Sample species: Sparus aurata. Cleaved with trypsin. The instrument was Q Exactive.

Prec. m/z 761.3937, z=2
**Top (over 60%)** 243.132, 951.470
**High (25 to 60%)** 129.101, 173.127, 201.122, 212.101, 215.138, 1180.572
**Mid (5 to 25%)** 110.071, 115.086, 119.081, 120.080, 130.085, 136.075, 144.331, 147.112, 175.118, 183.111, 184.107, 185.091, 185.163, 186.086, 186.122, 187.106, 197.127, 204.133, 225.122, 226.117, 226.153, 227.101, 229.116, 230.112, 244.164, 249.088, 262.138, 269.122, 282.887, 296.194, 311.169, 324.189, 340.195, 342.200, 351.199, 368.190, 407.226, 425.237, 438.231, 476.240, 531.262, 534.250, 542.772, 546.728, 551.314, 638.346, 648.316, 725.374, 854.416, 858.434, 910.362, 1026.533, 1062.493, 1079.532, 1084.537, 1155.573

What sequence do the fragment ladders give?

At charge 2+, a precursor m/z of 761.3937 gives a neutral mass of 1520.773 Da.

Stepping through the y ions from the C-terminus, beginning from water plus a proton (19.018):
y1 147.112: +128.094 = K
y2 204.133: +57.021 = G
y3 351.199: +147.066 = F
y4 438.231: +87.032 = S
y5 551.314: +113.083 = L/I
y6 638.346: +87.032 = S
y7 725.374: +87.028 = S
y8 854.416: +129.042 = E
y9 951.470: +97.054 = P
y10 1079.532: +128.062 = Q
y11 1180.572: +101.040 = T
Gap from the last y ion to MH+: 341.21 = a stretch of undetermined residues

Reading the b ions from the N-terminus, with a proton (1.007) as the start:
b2 243.132: +242.125 = a gap (could be E + L/I, or K + N, in either order)
b3 342.200: +99.068 = V
b(n) 1084.537: +742.337 = a stretch of undetermined residues

Putting the steps together: {242.125}VTQPESSLSFGK. This is not a full sequence. L = Leu or Ile.

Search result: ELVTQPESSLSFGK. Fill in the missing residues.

242.125 Da is EL, whose residues add up to 242.127.
Its calculated mass is 1520.772 Da, and the precursor gives 1520.773.

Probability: 0.99
Annotated peaks:
y1 147.11
y2 204.13
y3 351.20
y4 438.23
y5 551.31
y6 638.35
y7 725.37
y8 854.42
y9 951.47
y9++ 476.24
y10 1079.53
y11 1180.57
b2 243.13
b3 342.20
b10 1084.54
y1-H2O 129.10
y1-NH3 130.09
y2-H2O 186.12
y2-NH3 187.11
y10-NH3 1062.49
y10-H2O++ 531.26
b2-H2O 225.12
b3-H2O 324.19
b4-H2O 425.24
a2 215.14
int. VT-CO 173.13
int. VT-H2O 183.11
int. VT 201.12
int. TQ-H2O 212.10
int. QP 226.12
int. PE 227.10
int. TQ 230.11
Imm-F 120.08
Probable co-eluting peptide: GPNVEGPDVDVSLPK, charge 2, m/z 761.89; its peaks: y2 244.16, b3 269.12, b4 368.19, y10 1026.53, y11 1155.57